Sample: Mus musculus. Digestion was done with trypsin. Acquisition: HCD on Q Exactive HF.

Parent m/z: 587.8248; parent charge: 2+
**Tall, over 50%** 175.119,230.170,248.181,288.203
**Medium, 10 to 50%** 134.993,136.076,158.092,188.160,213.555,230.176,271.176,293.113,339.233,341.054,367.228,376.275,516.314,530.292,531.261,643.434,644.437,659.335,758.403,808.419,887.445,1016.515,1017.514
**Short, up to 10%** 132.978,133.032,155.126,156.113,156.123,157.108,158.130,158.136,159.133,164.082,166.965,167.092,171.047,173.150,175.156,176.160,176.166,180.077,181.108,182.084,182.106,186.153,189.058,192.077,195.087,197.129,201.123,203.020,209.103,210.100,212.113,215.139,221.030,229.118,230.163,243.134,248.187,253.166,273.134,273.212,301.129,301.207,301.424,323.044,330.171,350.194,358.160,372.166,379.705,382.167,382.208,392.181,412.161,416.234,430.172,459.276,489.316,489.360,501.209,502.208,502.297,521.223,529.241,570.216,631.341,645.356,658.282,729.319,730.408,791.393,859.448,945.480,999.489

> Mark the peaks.
y1 +R 175.119, y2 +I 288.203, y4 +VE 516.314, y5 +E 645.356, y6 +Y 808.419, b1 +(+229.16)-H 367.228, b2 +Y 530.292, b3 +E 659.335, b4 +V 758.403, b4^2 379.705, b5 +E 887.445, y1-18 157.108, y1-17 158.092, y2-17 271.176, y6-17 791.393, a1 339.233, a2 502.297, a3 631.341, a4 730.408, a5 859.448, internal EVE 358.160, internal YEV 392.181, internal YEVE 521.223, Y immonium 136.076, tag ion 230.170

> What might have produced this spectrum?
(+229.16)-HYEVEIR
Confidence: 99%

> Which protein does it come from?
Very-long-chain enoyl-CoA reductase (Tecr, Q9CY27), residues 3 to 9.

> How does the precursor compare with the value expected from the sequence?
The deviation from the calculated m/z of 587.8245 is +0.5 ppm.

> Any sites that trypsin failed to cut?
None present.

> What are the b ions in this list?
b1, b2, b3, b4 and b5.